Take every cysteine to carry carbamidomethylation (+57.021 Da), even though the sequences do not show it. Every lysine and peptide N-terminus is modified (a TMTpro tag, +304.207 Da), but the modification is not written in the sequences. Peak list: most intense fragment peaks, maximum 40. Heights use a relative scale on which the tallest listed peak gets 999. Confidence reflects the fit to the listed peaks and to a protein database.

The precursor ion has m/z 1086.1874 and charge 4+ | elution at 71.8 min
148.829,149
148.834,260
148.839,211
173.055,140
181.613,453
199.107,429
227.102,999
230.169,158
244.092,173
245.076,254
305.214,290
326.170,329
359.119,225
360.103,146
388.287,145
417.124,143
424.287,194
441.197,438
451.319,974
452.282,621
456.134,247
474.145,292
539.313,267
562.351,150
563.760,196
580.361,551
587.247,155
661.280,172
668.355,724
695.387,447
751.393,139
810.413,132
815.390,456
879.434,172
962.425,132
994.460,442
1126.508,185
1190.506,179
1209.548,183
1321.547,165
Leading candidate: FSEM(+15.99)M(+15.99)NNMGGDEDVDLPEVDGADDDSQDS(+79.97)DDEK (0.90)
Chemical formula: C158[13C]14H264N39[15N]4O79PS3 | Calculated mass: 4340.7213 Da | Precursor error: -0.2 ppm | Backbone bonds with an ion: 11 of 32 | From protein: Prostaglandin E synthase 3 (PTGES3, Q15185) | Protein positions: 123-155 | Species: Homo sapiens | Order not shown by the fragments: G9-S29
Peak labels:
int GD 173.055
int PE-CO 199.107
int PE 227.102
int QD 244.092
int DE 245.076
intact tag 305.214
int DLP 326.170
int GGDE 359.119
int DED 360.103
int GDED 417.124
a_1 424.287
int PEVD 441.197
y_1 451.319
b_1 452.282
b_2 539.313
y_2-H2O 562.351
y_2 580.361
b_3 668.355
y_3 695.387
b_4-CH4SO 751.393
y_4 810.413
b_4 815.390
y_5-H3PO4 879.434
b_5 962.425
y_6-H3PO4 994.460
b_7-CH4SO 1126.508
b_7 1190.506
y_8-H3PO4 1209.548
b_8 1321.547

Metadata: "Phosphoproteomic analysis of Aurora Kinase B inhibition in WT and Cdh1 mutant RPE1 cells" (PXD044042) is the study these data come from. Organism(s): Homo sapiens. Sample conditions: strain: RPE1; material: cells; tmt mix: wild type and Cdh1 mutant, barasertib and untreated. Proteolytic enzyme: trypsin. The peptide ions were fragmented by HCD; the mass spectrometer was Orbitrap Eclipse.